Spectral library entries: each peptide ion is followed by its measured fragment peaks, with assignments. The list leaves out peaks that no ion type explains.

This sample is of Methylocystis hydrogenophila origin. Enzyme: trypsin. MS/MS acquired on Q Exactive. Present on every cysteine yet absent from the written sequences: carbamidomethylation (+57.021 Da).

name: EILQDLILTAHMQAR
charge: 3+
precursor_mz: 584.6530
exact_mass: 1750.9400
x: [199.180, 201.123, 215.139, 225.123, 227.176, 229.118, 242.150, 243.134, 244.093, 321.661, 342.202, 357.177, 407.703, 464.245, 470.261, 505.255, 520.787, 577.331, 634.842, 642.314, 689.867, 690.361, 698.872, 713.351, 755.415, 814.398, 927.482, 1040.567, 1268.684]
ab: [12, 14, 100, 13, 11, 19, 20, 27, 19, 11, 17, 53, 18, 34, 15, 20, 18, 12, 31, 33, 12, 32, 15, 38, 14, 70, 75, 25, 11]
assignment: ["IL-CO internal", "DL-CO internal", "a2", "b2-H2O", "IL internal", "DL internal", "LQ internal", "b2", "QD internal", "y5++", "DLI internal", "y6++", "y7++", "y8++", "ILQD internal", "y4", "y9++", "y10++", "y11++", "y5", "b12++", "y12-NH3++", "y12++", "y6", "y13++", "y7", "y8", "y9", "y11"]
Chance of being right: 99%

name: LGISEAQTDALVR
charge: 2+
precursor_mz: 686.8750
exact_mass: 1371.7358
x: [143.118, 171.113, 173.129, 175.119, 189.087, 201.123, 217.082, 258.145, 274.187, 284.196, 288.119, 312.155, 330.166, 353.218, 371.229, 387.189, 387.270, 458.309, 472.276, 482.262, 500.272, 536.276, 573.336, 674.383, 677.870, 784.431, 785.421, 802.442, 856.457, 873.479, 984.517, 1002.522, 1071.538, 1089.553, 1202.643, 1259.662]
ab: [11, 16, 4, 18, 5, 8, 14, 9, 9, 10, 9, 5, 4, 7, 6, 9, 6, 24, 4, 4, 4, 5, 14, 40, 4, 4, 5, 48, 4, 74, 3, 38, 7, 100, 4, 9]
assignment: ["a2", "b2", "IS-CO internal", "y1", "SE-CO internal", "IS internal", "SE internal", "GIS internal", "y2", "b3", "SEA internal", "ISE-H2O internal", "ISE internal", "b4-H2O", "b4", "GISE internal", "y3", "y4", "a5", "b5-H2O", "b5", "y10-H2O++", "y5", "y6", "prec-H2O++", "y7-H2O", "y7-NH3", "y7", "y8-NH3", "y8", "y9-H2O", "y9", "y10-H2O", "y10", "y11", "y12"]
Chance of being right: 99%

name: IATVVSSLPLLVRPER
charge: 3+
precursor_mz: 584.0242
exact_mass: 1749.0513
x: [157.133, 173.092, 173.128, 175.119, 183.113, 185.128, 185.165, 201.123, 213.159, 268.165, 286.176, 367.234, 481.792, 490.306, 546.848, 590.364, 633.879, 674.409, 683.414, 732.948, 783.472, 809.982, 818.990, 962.578, 979.606]
ab: [13, 5, 18, 9, 3, 17, 4, 10, 3, 15, 12, 8, 4, 14, 6, 20, 85, 3, 100, 27, 41, 4, 21, 6, 6]
assignment: ["a2", "AT internal", "TV-CO internal", "y1", "TV-H2O internal", "b2", "LV-CO internal", "TV internal", "LV internal", "b3-H2O", "b3", "b4-H2O", "y8-NH3++", "y8++", "y9++", "y10++", "y11++", "y12-H2O++", "y12++", "y13++", "y14++", "y15-H2O++", "y15++", "y8-NH3", "y8"]
Chance of being right: 99%